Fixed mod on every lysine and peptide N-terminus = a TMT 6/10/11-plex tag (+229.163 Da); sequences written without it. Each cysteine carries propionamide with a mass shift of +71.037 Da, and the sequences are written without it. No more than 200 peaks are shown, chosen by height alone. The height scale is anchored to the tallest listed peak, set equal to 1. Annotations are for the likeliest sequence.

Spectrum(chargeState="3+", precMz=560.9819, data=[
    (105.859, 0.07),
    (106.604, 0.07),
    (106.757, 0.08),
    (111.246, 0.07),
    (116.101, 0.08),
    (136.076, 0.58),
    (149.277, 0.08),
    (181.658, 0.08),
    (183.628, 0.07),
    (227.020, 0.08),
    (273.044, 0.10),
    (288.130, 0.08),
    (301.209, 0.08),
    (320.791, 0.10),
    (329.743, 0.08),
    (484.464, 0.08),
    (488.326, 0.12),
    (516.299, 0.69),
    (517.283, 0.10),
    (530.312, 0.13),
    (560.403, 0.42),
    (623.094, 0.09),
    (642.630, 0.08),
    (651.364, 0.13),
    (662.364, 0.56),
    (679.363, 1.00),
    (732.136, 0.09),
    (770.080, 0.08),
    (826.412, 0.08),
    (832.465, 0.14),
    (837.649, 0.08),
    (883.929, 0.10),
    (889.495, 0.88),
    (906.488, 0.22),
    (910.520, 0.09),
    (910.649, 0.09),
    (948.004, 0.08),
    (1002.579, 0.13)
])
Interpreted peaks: 488.326 y_4 | 662.364 y_5 +C | 832.465 y_7 +GI | 889.495 y_8 +G | 1002.579 y_9 +I | 516.299 b_4 | 679.363 b_5 +Y | 906.488 b_8 +IGG | 651.364 a_5 | 136.076 Y immonium
Plausible peptides: {"SGAAYIGGICSLLR": "firm, 99%"}
PTMs: only the fixed ones; Precursor error: +0.4 ppm; Share of listed intensity explained: 62%; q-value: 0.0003; Protein match: Disintegrin and metalloproteinase domain-containing protein 22 (Adam22, Q9R1V6); Taxon: Mus musculus; Precursor neutral mass: 1679.924 Da

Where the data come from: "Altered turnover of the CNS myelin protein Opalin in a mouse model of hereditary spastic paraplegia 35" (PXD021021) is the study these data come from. Sample source (organism): Mus musculus. Sample details: material: brain myelin; mixed conditions: wild type and FA2H knockout at 6, 13 and 17 months. Proteins were subjected to digestion with trypsin. The measurements were made on LTQ Orbitrap Velos. Fragment m/z values are singly charged equivalents where a charge could be assigned, and as recorded otherwise.